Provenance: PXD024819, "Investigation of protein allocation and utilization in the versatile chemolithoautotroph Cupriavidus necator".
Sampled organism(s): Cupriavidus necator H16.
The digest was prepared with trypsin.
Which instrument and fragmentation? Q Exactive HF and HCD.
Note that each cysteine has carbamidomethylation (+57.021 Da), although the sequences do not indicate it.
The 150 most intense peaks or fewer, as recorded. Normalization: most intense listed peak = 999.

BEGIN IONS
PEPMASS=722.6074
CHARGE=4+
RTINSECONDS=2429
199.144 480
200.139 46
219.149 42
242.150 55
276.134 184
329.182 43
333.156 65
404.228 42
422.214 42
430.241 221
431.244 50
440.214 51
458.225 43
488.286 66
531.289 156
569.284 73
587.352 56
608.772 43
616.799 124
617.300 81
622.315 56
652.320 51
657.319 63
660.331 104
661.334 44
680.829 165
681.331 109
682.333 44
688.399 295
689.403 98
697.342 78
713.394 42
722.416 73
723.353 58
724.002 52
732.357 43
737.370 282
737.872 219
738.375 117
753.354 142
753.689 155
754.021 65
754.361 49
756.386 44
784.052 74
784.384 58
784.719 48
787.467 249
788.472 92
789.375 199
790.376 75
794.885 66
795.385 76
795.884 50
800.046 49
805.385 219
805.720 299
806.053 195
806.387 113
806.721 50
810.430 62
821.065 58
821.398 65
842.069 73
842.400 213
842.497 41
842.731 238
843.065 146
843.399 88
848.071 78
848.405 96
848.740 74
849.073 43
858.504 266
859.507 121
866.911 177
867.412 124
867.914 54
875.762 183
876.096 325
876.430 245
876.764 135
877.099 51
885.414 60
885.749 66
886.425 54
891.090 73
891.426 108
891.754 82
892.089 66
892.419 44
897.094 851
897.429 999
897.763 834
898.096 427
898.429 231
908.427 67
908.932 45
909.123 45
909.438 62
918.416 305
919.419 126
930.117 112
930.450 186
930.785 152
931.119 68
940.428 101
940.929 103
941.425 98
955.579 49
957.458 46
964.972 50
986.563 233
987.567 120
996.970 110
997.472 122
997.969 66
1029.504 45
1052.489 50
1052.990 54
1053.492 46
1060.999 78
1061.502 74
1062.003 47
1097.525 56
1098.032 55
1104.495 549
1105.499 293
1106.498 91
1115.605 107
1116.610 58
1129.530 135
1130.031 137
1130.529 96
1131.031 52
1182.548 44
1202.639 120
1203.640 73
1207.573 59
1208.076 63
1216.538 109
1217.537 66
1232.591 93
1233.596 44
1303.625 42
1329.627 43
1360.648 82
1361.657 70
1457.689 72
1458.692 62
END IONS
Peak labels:
| m/z | ion |
|---|---|
| 430.241 | y4 |
| 660.331 | y6 |
| 789.375 | y7 |
| 918.416 | y8 |
| 1104.495 | y9 |
| 1232.591 | y10 |
| 616.799 | y10 2+ |
| 1303.625 | y11 |
| 652.320 | y11 2+ |
| 1360.648 | y12 |
| 680.829 | y12 2+ |
| 737.370 | y13 2+ |
| 794.885 | y14 2+ |
| 866.911 | y16 2+ |
| 940.428 | y17 2+ |
| 996.970 | y18 2+ |
| 1060.999 | y19 2+ |
| 1129.530 | y20 2+ |
| 753.354 | y20 3+ |
| 1207.573 | y22 2+ |
| 805.385 | y22 3+ |
| 848.071 | y23 3+ |
| 897.094 | y24 3+ |
| 930.117 | y25 3+ |
| 199.144 | b2 |
| 531.289 | b5 |
| 908.427 | y17-CH4SO 2+ |
| 964.972 | y18-CH4SO 2+ |
| 1052.489 | y19-NH3 2+ |
| 1097.525 | y20-CH4SO 2+ |
| 200.139 | AK internal |
| 242.150 | QL internal |
| 276.134 | FQ internal |
| 333.156 | FQG internal |
| 422.214 | QGVH internal |
| 431.244 | y4 isotope |
| 617.300 | y10 2+ isotope |
| 661.334 | y6 isotope |
| 681.331 | y12 2+ isotope |
| 737.872 | y13 2+ isotope |
| 738.375 | y13 2+ 2nd isotope |
| 753.689 | y20 3+ isotope |
| 754.021 | y20 3+ 2nd isotope |
| 754.361 | y20 3+ 3rd isotope |
| 790.376 | y7 isotope |
| 795.385 | y14 2+ isotope |
| 795.884 | y14 2+ 2nd isotope |
| 805.720 | y22 3+ isotope |
| 806.053 | y22 3+ 2nd isotope |
| 806.387 | y22 3+ 3rd isotope |
| 848.405 | y23 3+ isotope |
| 848.740 | y23 3+ 2nd isotope |
| 849.073 | y23 3+ 3rd isotope |
| 867.412 | y16 2+ isotope |
| 867.914 | y16 2+ 2nd isotope |
| 897.429 | y24 3+ isotope |
| 897.763 | y24 3+ 2nd isotope |
| 898.096 | y24 3+ 3rd isotope |
| 908.932 | y17-CH4SO 2+ isotope |
| 909.438 | y17-CH4SO 2+ 2nd isotope |
| 919.419 | y8 isotope |
| 930.450 | y25 3+ isotope |
| 930.785 | y25 3+ 2nd isotope |
| 931.119 | y25 3+ 3rd isotope |
| 940.929 | y17 2+ isotope |
| 941.425 | y17 2+ 2nd isotope |
| 997.472 | y18 2+ isotope |
| 997.969 | y18 2+ 2nd isotope |
| 1052.990 | y19-NH3 2+ isotope |
| 1053.492 | y19-NH3 2+ 2nd isotope |
| 1061.502 | y19 2+ isotope |
| 1062.003 | y19 2+ 2nd isotope |
| 1098.032 | y20-CH4SO 2+ isotope |
| 1105.499 | y9 isotope |
| 1106.498 | y9 2nd isotope |
| 1130.031 | y20 2+ isotope |
| 1130.529 | y20 2+ 2nd isotope |
| 1131.031 | y20 2+ 3rd isotope |
| 1208.076 | y22 2+ isotope |
| 1233.596 | y10 isotope |
| 1361.657 | y12 isotope |
Assignment: VVFQGVHQLM(ox)GSDIGAKWEEETPGTR
Est. probability: 99%
PTMs: oxidation on M10
Elemental formula: C126H195N35O41S
Precursor mass error: +1.2 ppm
Matched intensity: 65%
Species: Cupriavidus necator